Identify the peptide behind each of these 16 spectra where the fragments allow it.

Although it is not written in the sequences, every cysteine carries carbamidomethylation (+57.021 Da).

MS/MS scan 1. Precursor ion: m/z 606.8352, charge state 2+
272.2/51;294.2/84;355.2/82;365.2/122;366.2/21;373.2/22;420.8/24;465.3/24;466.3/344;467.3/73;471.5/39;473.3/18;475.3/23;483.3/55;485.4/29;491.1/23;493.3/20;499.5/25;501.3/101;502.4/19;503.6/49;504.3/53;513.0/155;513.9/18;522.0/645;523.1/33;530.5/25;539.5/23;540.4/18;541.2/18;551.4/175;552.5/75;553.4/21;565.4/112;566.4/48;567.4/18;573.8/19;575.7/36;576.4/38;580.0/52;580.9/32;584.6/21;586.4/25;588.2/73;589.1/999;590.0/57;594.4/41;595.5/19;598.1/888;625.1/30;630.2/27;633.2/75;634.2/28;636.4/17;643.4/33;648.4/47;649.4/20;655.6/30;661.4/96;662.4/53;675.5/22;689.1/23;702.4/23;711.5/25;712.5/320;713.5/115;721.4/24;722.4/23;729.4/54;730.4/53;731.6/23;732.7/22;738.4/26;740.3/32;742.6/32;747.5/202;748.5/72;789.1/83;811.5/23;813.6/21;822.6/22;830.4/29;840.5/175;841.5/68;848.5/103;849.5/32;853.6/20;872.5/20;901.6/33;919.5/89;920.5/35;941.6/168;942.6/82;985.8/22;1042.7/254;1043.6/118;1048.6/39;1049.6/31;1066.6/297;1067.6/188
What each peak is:
294.2	y2
365.2	y3
466.3	y4
565.4	y5
712.5	y6
840.5	y7
941.6	y8
1042.7	y9
522.0	y9(2+)
272.2	b3
373.2	b4
501.3	b5
648.4	b6
747.5	b7
848.5	b8
919.5	b9
1066.6	b10
822.6	y7-H2O
513.0	y9-H2O(2+)
355.2	b4-H2O
483.3	b5-H2O
729.4	b7-H2O
830.4	b8-H2O
901.6	b9-H2O
1048.6	b10-H2O
598.1	precursor-H2O(2+)
366.2	y3 iso1
467.3	y4 iso1
502.4	b5 iso1
566.4	y5 iso1
649.4	b6 iso1
713.5	y6 iso1
748.5	b7 iso1
841.5	y7 iso1
849.5	b8 iso1
920.5	b9 iso1
942.6	y8 iso1
1043.6	y9 iso1
1067.6	b10 iso1
Rank 1: GITTQFVTAFK
Probability correct: 99%

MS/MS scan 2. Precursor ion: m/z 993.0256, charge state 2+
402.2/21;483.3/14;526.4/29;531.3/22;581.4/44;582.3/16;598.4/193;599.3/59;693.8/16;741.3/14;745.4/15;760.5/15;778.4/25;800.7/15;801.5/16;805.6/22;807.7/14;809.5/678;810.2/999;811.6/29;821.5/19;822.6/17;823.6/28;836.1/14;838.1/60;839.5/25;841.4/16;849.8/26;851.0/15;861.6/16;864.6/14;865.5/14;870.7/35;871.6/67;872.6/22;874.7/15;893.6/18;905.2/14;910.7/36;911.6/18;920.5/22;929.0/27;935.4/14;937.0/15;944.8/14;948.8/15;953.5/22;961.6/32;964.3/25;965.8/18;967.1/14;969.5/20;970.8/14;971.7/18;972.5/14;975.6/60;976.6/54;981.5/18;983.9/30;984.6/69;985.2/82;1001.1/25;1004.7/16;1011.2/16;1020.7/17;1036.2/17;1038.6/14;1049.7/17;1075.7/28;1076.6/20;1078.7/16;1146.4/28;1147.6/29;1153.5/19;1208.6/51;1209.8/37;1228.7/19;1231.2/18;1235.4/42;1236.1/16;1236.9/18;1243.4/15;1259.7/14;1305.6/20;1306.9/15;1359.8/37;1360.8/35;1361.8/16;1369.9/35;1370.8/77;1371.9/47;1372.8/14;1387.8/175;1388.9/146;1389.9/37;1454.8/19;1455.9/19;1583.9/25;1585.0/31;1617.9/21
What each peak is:
402.2	y4
531.3	y5
1075.7	y11
1387.8	y14
598.4	b5
839.5	b7
910.7	b8
1583.9	b15
1369.9	y14-H2O
1370.8	y14-NH3
581.4	b5-NH3
811.6	a7
582.3	b5-NH3 iso1
599.3	b5 iso1
911.6	b8 iso1
1076.6	y11 iso1
1371.9	y14-NH3 iso1
1388.9	y14 iso1
Rank 1: RVINDQLAAGSSLEEVAGR
Probability correct: 99%

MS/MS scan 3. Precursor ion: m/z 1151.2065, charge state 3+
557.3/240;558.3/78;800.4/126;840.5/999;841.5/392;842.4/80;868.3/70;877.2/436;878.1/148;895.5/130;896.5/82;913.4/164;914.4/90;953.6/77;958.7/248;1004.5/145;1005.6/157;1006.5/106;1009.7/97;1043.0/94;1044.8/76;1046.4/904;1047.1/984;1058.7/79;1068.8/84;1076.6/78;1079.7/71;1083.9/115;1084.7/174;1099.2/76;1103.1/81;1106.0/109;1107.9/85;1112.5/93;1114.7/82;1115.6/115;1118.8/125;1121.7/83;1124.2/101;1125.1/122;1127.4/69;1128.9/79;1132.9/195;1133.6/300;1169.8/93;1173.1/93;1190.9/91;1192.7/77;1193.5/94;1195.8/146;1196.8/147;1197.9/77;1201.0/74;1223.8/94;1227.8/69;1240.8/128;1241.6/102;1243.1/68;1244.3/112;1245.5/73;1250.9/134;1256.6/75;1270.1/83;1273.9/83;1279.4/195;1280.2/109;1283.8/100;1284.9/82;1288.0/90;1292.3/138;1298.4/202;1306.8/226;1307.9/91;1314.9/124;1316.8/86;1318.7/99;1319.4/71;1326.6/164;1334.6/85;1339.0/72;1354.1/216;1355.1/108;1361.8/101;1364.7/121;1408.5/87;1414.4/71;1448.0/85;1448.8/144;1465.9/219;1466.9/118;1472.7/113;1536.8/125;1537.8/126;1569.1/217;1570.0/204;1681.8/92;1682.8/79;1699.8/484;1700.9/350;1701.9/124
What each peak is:
557.3	y5
840.5	y7
953.6	y8
1068.8	y9
1169.8	y10
1283.8	y11
877.2	y15(2+)
958.7	y16(2+)
1044.8	y18(2+)
1250.9	y22(2+)
1279.4	y23(2+)
1314.9	y24(2+)
895.5	b7
1364.7	b12
1699.8	b15
1192.7	b21(2+)
1306.8	b23(2+)
1536.8	b14 or y27-H2O(2+)
558.3	y5 iso1
841.5	y7 iso1
896.5	b7 iso1
1284.9	y11 iso1
1700.9	b15 iso1
Rank 1: FVDFEWAGPEGEATYPVCLNTDIPWPEGVR
Probability correct: 90%

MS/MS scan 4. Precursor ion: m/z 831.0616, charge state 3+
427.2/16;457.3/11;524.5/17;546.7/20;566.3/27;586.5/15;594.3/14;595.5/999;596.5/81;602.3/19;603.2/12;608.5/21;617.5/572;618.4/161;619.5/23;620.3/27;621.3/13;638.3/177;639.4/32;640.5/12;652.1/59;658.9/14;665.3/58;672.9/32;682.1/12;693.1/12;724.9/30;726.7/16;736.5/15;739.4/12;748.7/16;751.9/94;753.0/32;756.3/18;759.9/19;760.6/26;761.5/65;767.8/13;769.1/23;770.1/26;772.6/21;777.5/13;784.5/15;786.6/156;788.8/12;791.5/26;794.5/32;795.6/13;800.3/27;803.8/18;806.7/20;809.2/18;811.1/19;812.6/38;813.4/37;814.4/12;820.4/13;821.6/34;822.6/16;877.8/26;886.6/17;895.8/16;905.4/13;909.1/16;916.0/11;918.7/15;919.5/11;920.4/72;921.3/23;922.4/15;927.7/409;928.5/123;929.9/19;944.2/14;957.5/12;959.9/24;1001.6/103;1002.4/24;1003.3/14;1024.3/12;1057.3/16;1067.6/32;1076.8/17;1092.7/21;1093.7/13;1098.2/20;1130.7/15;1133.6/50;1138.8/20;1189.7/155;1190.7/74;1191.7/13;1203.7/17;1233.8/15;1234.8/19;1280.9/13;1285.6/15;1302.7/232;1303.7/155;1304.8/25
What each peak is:
794.5	y7
1092.7	y11
1189.7	y12
595.5	y12(2+)
786.6	y16(2+)
927.7	y19(2+)
638.3	b5
920.4	b8
1302.7	b12
652.1	b12(2+)
620.3	b5-H2O
621.3	b5-H2O iso1
639.4	b5 iso1
795.6	y7 iso1
921.3	b8 iso1
1093.7	y11 iso1
1190.7	y12 iso1
1303.7	b12 iso1
Rank 1: YSCQVPANPDAVPPSGGSTQVFGR
Probability correct: 90%

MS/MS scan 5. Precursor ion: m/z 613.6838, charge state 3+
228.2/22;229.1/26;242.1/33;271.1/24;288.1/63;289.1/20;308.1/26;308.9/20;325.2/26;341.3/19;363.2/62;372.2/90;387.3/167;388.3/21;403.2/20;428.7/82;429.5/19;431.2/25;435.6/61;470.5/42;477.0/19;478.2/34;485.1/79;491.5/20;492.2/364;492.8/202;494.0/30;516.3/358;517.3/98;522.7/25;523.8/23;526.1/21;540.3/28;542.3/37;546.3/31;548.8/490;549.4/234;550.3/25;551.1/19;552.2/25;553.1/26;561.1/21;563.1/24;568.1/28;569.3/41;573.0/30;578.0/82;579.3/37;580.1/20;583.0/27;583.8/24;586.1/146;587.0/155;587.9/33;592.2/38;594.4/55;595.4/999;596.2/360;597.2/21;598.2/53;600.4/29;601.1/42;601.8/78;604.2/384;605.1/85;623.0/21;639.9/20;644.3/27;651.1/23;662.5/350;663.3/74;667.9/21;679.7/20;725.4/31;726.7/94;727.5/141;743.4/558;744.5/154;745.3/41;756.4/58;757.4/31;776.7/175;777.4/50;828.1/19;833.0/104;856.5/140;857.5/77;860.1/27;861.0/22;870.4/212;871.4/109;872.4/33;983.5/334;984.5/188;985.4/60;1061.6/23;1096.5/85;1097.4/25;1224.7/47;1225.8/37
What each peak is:
288.1	y2
387.3	y3
516.3	y4
743.4	y6
372.2	y6(2+)
856.5	y7
428.7	y7(2+)
542.3	y9(2+)
431.2	b4
546.3	b5
756.4	b7
870.4	b8
983.5	b9
492.2	b9(2+)
1096.5	b10
548.8	b10(2+)
1224.7	b11
662.5	b12(2+)
726.7	b13(2+)
776.7	b14(2+)
833.0	b15(2+)
271.1	y2-NH3
725.4	y6-H2O
388.3	y3 iso1
517.3	y4 iso1
744.5	y6 iso1
757.4	b7 iso1
857.5	y7 iso1
871.4	b8 iso1
984.5	b9 iso1
1097.4	b10 iso1
1225.8	b11 iso1
Rank 1: SPFVDPINILQVEVLR
Probability correct: 99%

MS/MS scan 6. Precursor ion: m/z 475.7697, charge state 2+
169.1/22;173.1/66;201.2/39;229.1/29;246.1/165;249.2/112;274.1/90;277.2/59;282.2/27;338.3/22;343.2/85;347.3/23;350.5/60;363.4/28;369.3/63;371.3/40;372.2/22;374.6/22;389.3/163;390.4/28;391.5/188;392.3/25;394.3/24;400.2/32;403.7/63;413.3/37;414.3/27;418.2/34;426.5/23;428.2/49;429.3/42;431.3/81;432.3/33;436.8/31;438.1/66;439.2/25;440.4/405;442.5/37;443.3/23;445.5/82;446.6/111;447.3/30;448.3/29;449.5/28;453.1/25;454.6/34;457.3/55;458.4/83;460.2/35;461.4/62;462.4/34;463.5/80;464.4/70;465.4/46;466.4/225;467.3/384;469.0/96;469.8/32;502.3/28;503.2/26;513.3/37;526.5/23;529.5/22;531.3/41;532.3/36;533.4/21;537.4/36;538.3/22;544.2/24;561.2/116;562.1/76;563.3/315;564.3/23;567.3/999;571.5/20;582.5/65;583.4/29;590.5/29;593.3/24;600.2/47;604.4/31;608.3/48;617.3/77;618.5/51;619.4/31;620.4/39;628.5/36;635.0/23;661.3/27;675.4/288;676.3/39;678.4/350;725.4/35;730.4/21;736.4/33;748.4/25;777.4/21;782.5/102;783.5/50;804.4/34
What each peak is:
246.1	y2
343.2	y3
513.3	y5
725.4	y7
782.5	y8
440.4	y9(2+)
169.1	b2
438.1	b5
608.3	b7
804.4	b9
431.3	y9-H2O(2+)
439.2	b5 iso1
783.5	y8 iso1
Rank 1: APGPDAVPVK
Probability correct: 99%

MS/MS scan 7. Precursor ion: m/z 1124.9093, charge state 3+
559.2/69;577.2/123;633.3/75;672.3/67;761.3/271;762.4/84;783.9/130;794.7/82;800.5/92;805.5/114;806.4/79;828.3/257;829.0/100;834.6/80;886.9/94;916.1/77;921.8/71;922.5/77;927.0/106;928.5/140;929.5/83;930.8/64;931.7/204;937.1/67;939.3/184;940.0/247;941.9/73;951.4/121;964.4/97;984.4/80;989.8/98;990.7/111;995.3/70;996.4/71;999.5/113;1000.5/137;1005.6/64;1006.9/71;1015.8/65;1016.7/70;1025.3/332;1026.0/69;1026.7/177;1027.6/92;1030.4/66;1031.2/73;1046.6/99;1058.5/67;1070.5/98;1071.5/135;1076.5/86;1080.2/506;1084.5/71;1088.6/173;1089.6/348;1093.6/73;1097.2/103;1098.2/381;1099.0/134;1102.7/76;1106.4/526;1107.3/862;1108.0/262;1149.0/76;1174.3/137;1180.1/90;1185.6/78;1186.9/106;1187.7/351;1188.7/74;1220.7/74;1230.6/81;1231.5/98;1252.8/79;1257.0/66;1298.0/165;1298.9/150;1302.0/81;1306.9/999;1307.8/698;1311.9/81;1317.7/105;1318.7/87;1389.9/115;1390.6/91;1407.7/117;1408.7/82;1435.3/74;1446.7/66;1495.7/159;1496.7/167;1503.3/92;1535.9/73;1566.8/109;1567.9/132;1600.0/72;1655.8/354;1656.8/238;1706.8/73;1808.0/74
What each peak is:
559.2	y4
672.3	y5
800.5	y6
928.5	y7
999.5	y8
1070.5	y9
1566.8	y14
783.9	y14(2+)
834.6	y15(2+)
1025.3	y19(2+)
1174.3	y22(2+)
1306.9	y25(2+)
633.3	b6
761.3	b7
1026.7	b10
1495.7	b15
1187.7	b24(2+)
1407.7	b28(2+)
1535.9	b30(2+)
1600.0	b31(2+)
762.4	b7 iso1
929.5	y7 iso1
1027.6	b10 iso1
1496.7	b15 iso1
Rank 1: AM(+15.99)VAMLQPPAPAEATPLTPAEQAAAQQLQQQR
Probability correct: 50%
Lower-ranked matches: AMVAM(+15.99)LQPPAPAEATPLTPAEQAAAQQLQQQR (confidence 40%)
The doubt is over which residue is modified.

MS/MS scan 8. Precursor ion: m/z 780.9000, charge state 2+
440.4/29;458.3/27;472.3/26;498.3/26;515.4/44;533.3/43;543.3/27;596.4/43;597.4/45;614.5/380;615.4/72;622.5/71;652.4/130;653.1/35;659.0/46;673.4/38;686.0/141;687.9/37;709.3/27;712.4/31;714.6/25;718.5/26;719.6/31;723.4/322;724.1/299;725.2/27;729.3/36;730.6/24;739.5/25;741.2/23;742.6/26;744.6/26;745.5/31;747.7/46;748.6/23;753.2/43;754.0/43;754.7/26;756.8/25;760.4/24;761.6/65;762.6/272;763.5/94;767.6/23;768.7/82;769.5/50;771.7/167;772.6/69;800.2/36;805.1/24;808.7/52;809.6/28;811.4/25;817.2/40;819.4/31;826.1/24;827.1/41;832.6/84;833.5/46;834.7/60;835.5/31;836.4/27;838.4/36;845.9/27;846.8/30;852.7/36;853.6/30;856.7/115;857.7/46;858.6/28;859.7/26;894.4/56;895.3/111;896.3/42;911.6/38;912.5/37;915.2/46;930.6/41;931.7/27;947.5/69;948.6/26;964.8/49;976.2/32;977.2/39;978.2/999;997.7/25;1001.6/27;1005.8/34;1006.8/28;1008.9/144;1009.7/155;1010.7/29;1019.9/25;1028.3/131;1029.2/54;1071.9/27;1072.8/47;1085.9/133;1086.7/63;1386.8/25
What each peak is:
723.4	y13(2+)
472.3	b4
543.3	b5
761.6	b7
832.6	b8
1386.8	b13
614.5	y5 or b6
771.7	precursor-H2O(2+)
833.5	b8 iso1
Rank 1: DWVAAAFADVPSRR
Probability correct: 99%

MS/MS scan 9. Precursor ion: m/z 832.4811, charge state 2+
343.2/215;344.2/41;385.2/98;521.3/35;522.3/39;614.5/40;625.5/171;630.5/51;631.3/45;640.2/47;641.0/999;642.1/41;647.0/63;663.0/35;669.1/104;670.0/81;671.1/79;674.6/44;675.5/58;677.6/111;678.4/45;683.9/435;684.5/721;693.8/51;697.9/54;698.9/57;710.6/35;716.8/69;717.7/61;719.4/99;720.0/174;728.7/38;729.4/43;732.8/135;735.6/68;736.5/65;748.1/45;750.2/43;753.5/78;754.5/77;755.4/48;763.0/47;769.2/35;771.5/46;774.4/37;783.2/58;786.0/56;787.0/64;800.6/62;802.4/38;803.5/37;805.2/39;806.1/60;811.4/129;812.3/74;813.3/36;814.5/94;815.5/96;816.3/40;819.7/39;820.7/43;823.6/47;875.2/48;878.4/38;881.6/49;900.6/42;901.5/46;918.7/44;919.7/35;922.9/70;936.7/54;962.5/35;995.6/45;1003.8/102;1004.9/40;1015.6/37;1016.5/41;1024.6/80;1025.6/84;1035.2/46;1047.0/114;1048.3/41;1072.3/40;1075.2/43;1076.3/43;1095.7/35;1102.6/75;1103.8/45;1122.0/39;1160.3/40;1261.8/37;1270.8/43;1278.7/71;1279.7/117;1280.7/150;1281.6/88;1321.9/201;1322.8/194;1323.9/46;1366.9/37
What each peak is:
343.2	y3
753.5	y7
881.6	y8
1366.9	y13
683.9	y13(2+)
719.4	y14(2+)
1321.9	b13
1322.8	b13 iso1
Rank 1: ILAPPAGYKPVVDPAR
Probability correct: 90%

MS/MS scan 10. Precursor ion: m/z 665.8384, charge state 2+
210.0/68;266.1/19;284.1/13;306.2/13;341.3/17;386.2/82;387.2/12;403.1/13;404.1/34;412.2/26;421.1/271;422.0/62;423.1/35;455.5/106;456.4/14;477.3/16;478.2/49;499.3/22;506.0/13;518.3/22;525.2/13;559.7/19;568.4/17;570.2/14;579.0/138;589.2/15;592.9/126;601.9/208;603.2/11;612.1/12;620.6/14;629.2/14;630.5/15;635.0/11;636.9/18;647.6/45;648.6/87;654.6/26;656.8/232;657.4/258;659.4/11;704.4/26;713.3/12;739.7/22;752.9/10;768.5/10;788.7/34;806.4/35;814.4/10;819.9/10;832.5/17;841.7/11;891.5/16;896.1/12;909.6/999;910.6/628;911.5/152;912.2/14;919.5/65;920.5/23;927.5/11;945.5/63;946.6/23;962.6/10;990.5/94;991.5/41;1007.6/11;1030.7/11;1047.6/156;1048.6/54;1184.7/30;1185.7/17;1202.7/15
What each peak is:
412.2	y4
945.5	y8
386.2	b3
499.3	b4
806.4	b6
919.5	b7
990.5	b8
1047.6	b9
1184.7	b10
592.9	b10(2+)
579.0	y10-H2O(2+)
656.8	precursor-H2O(2+)
387.2	b3 iso1
920.5	b7 iso1
946.6	y8 iso1
991.5	b8 iso1
1048.6	b9 iso1
1185.7	b10 iso1
Rank 1: RNDICFLAGHK
Probability correct: 99%

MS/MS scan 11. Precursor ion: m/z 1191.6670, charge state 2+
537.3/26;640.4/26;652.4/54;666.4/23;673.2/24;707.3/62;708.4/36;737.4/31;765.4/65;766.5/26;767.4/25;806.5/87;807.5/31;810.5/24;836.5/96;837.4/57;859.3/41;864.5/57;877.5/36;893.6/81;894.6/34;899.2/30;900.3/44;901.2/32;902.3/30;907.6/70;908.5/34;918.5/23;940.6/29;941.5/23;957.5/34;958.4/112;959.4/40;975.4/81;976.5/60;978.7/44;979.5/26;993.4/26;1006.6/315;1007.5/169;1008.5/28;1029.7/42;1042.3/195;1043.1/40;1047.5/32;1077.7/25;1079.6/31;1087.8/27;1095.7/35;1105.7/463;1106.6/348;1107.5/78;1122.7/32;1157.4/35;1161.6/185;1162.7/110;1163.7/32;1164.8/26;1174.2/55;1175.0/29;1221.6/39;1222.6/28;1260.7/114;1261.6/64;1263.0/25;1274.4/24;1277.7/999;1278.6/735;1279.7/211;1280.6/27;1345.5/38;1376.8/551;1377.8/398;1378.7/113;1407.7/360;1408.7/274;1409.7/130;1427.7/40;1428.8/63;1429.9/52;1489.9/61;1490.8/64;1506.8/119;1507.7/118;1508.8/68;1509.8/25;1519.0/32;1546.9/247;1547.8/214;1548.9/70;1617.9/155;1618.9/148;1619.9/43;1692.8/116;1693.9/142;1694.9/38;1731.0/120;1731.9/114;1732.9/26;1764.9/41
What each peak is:
666.4	y6
864.5	y8
1079.6	y10
1277.7	y12
1376.8	y13
1489.9	y14
1546.9	y15
1617.9	y16
1731.0	y17
1042.3	y21(2+)
652.4	b7
765.4	b8
836.5	b9
893.6	b10
1006.6	b11
1105.7	b12
1519.0	b16
1260.7	y12-NH3
737.4	a8
766.5	b8 iso1
837.4	b9 iso1
894.6	b10 iso1
1007.5	b11 iso1
1106.6	b12 iso1
1261.6	y12-NH3 iso1
1278.6	y12 iso1
1377.8	y13 iso1
1547.8	y15 iso1
1618.9	y16 iso1
1731.9	y17 iso1
Rank 1: VAEPVGVIAGIVPTTNPTSTAIFK
Probability correct: 99%

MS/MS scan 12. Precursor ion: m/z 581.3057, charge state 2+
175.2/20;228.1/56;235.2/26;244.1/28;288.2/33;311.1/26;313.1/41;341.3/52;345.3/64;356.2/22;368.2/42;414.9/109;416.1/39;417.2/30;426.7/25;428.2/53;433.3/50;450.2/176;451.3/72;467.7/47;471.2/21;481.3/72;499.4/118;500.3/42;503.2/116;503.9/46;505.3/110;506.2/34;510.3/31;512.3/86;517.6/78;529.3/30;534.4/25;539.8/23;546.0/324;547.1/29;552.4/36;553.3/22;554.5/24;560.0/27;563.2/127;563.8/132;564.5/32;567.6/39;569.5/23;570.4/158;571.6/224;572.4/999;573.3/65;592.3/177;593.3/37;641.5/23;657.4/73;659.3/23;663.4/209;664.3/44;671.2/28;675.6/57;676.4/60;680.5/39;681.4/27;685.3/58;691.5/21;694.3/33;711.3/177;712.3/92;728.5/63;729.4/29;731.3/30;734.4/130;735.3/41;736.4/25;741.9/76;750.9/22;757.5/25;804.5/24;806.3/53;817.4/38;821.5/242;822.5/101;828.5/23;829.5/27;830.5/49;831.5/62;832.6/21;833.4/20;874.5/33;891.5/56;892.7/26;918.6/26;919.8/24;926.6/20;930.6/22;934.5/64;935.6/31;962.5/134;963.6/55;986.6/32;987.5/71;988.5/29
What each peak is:
175.2	y1
288.2	y2
345.3	y3
505.3	y4
592.3	y5
663.4	y6
734.4	y7
821.5	y8
934.5	y9
228.1	b3
341.3	b4
428.2	b5
499.4	b6
570.4	b7
657.4	b8
817.4	b9
874.5	b10
987.5	b11
552.4	b7-H2O
572.4	precursor-H2O(2+)
500.3	b6 iso1
506.2	y4 iso1
593.3	y5 iso1
664.3	y6 iso1
735.3	y7 iso1
822.5	y8 iso1
935.6	y9 iso1
988.5	b11 iso1
Rank 1: GAVLSAASCGLR
Probability correct: 99%

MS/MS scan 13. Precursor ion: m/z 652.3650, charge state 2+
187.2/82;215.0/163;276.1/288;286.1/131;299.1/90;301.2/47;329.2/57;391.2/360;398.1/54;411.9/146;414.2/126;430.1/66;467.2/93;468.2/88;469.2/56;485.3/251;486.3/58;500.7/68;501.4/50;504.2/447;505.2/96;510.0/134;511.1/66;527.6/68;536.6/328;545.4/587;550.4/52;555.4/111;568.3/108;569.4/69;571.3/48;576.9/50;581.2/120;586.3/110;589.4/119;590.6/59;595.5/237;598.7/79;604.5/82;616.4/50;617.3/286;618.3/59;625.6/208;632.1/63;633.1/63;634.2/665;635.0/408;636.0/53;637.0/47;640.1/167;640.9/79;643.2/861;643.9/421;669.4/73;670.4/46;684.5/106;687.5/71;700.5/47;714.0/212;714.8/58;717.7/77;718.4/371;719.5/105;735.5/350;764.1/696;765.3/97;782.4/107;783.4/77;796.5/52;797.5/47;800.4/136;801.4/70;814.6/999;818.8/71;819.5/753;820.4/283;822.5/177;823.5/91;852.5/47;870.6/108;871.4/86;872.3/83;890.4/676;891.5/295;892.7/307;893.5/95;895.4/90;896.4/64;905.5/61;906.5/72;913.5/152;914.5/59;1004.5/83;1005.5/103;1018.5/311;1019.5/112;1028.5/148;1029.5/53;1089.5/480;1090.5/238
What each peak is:
276.1	y2
391.2	y3
504.2	y4
617.3	y5
718.4	y6
819.5	y7
890.4	y8
1018.5	y9
510.0	y9(2+)
1089.5	y10
545.4	y10(2+)
215.0	b2
286.1	b3
414.2	b4
485.3	b5
586.3	b6
800.4	b8
913.5	b9
1028.5	b10
700.5	y6-H2O
467.2	b5-H2O
568.3	b6-H2O
669.4	b7-H2O
782.4	b8-H2O
895.4	b9-H2O
187.2	a2
643.2	precursor-H2O(2+)
505.2	y4 iso1
618.3	y5 iso1
719.5	y6 iso1
820.4	y7 iso1
891.5	y8 iso1
914.5	b9 iso1
1019.5	y9 iso1
1029.5	b10 iso1
1090.5	y10 iso1
Rank 1: TLAQATTLLDTR
Probability correct: 99%

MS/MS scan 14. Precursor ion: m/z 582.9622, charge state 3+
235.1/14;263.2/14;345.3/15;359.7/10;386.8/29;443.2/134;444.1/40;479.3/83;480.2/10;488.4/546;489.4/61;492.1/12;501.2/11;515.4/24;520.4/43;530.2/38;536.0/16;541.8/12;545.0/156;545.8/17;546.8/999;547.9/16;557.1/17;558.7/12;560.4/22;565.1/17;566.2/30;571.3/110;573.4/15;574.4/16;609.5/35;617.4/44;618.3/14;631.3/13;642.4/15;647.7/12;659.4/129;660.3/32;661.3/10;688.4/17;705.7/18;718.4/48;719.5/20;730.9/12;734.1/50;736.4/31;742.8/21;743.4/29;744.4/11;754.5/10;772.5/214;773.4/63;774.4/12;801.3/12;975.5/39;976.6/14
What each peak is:
560.4	y5
617.4	y6
718.4	y7
975.5	y9
488.4	y9(2+)
545.0	y10(2+)
609.5	y11(2+)
742.8	y14(2+)
530.2	b5
659.4	b6
772.5	b7
515.4	b9(2+)
479.3	y9-H2O(2+)
618.3	y6 iso1
660.3	b6 iso1
719.5	y7 iso1
773.4	b7 iso1
976.6	y9 iso1
Rank 1: VYGPIEIPCTGSQPTK
Probability correct: 99%

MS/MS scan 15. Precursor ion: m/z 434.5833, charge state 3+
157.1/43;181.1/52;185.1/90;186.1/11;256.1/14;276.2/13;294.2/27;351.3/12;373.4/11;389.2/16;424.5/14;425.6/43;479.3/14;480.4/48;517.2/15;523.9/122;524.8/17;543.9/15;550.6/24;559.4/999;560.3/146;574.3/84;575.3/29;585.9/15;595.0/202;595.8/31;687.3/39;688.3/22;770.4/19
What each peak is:
480.4	y8(2+)
523.9	y9(2+)
559.4	y10(2+)
595.0	y11(2+)
185.1	b2
157.1	a2
Rank 1: LAASVLNCGLRK
Probability correct: 90%

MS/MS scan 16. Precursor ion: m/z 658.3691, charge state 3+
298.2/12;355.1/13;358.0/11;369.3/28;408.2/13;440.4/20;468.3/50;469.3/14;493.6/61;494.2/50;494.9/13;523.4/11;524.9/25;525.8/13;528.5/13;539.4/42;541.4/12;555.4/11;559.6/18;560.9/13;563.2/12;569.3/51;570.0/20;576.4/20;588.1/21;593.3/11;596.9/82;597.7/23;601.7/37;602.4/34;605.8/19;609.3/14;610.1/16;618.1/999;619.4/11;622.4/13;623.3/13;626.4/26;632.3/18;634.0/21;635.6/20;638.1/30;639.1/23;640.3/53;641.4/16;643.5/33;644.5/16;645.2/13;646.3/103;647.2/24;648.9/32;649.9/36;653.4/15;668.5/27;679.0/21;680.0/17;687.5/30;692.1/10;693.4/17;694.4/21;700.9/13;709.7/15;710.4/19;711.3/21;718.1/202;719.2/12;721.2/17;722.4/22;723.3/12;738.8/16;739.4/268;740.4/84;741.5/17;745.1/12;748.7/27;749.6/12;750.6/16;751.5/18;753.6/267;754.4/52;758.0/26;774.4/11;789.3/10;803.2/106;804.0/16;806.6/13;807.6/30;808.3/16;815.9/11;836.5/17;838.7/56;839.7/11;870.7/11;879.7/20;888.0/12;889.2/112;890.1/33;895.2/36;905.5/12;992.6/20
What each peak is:
569.3	y11(2+)
618.1	y12(2+)
718.1	y14(2+)
753.6	y15(2+)
803.2	y16(2+)
838.7	y17(2+)
895.2	y18(2+)
369.3	b4
468.3	b5
539.4	b6
668.5	b7
739.4	b8
469.3	b5 iso1
740.4	b8 iso1
Rank 1: AILAVAEAPPPQRPSAAASR
Probability correct: 99%

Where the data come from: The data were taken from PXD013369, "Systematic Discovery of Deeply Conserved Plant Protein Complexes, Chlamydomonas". The sample was taken from Chlamydomonas reinhardtii. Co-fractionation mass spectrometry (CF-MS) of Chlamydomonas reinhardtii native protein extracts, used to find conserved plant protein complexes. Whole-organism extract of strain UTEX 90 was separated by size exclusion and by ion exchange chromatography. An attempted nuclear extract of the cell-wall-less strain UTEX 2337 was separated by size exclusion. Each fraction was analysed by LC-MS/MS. Digestion protease: trypsin. MS2 resolution: low (0.5 m/z tolerance).